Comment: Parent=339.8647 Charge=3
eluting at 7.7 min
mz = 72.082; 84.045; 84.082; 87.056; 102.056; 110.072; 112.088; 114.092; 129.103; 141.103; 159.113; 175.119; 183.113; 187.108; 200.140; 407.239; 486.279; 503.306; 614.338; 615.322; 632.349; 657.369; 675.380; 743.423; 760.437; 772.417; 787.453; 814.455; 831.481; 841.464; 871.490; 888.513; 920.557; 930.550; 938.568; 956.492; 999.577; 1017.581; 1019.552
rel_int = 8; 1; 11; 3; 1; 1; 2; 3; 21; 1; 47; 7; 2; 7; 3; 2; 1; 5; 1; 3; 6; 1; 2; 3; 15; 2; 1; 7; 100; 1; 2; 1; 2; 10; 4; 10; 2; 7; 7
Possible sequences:
- SVAKETARR, probability 99%
Formula: C41H76N16O14; Calculated mass: 1016.5727 Da; Protein match: SNARE-associated protein Snapin (SNAPIN, O95295); Residues: 112-120; Order not shown by the fragments: T6-R8
Labelled peaks:
y7	831.481
a2	159.113
y6	760.437
imm(K-NH3)	84.082
y8	930.550
imm(V)	72.082
p	1017.581
y1	175.119
y7-NH3	814.455
b2	187.108
y5	632.349
y4	503.306
y5-NH3	615.322
y6-NH3	743.423
AK internal	200.140
imm(R-NH3)	112.088
y7-H2O²⁺	407.239
y4-NH3	486.279
imm(E-H2O)	84.045
y5-H2O	614.338
imm(E)	102.056

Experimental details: This sample is of Homo sapiens origin. Sample conditions: material: leukemic blasts; clinical group: acute myeloid leukemia; extract: MHC class I peptides. Keep in mind that nobody digested this sample with a protease before measuring it. Instrument: Q Exactive HF.